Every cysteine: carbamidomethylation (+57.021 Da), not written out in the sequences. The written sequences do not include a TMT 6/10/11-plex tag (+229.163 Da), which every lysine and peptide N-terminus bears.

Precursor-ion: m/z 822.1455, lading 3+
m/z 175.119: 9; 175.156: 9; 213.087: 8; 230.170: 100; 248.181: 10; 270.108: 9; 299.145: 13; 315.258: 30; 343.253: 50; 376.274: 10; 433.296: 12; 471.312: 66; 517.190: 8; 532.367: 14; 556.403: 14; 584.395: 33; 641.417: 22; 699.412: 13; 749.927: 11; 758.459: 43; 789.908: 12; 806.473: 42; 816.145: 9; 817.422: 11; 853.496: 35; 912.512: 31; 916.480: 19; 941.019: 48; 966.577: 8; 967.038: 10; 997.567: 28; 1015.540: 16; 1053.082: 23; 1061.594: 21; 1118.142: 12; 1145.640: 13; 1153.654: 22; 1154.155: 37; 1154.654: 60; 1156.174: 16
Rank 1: IQLGPDITGGLGAGARPEVGK [99%]
PTMs: only the fixed ones | Mass error: -2.8 ppm | Intensity explained: 74% | Bonds covered: 11 of 20 | Species: Qipengyuania flava | Observed mass: 2463.415 Da
Fragment annotation:
m/z 175.119: 9 [unknown]; 175.156: 9 [unknown]; 213.087: 8 [int(PD)]; 230.170: 100 [whole tag]; 248.181: 10 [unknown]; 270.108: 9 [int(GPD)]; 299.145: 13 [unknown]; 315.258: 30 [a1]; 343.253: 50 [b1]; 376.274: 10 [y1]; 433.296: 12 [y2]; 471.312: 66 [b2]; 517.190: 8 [unknown]; 532.367: 14 [y3]; 556.403: 14 [a3]; 584.395: 33 [b3]; 641.417: 22 [b4]; 699.412: 13 [y13^2]; 749.927: 11 [y14^2]; 758.459: 43 [y5]; 789.908: 12 [unknown]; 806.473: 42 [y15^2]; 816.145: 9 [precursor-H2O^3]; 817.422: 11 [unknown]; 853.496: 35 [b6]; 912.512: 31 [y17^2]; 916.480: 19 [unknown]; 941.019: 48 [y18^2]; 966.577: 8 [b7]; 967.038: 10 [b18^2]; 997.567: 28 [y19^2]; 1015.540: 16 [unknown]; 1053.082: 23 [y20-NH3^2]; 1061.594: 21 [y20^2]; 1118.142: 12 [unknown]; 1145.640: 13 [unknown]; 1153.654: 22 [y10-NH3]; 1154.155: 37 [unknown]; 1154.654: 60 [unknown]; 1156.174: 16 [unknown]

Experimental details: In terms of species, the sample is from Qipengyuania flava. Enzyme used for proteolysis: trypsin. Mass spectrometer Q Exactive Plus, fragmentation HCD.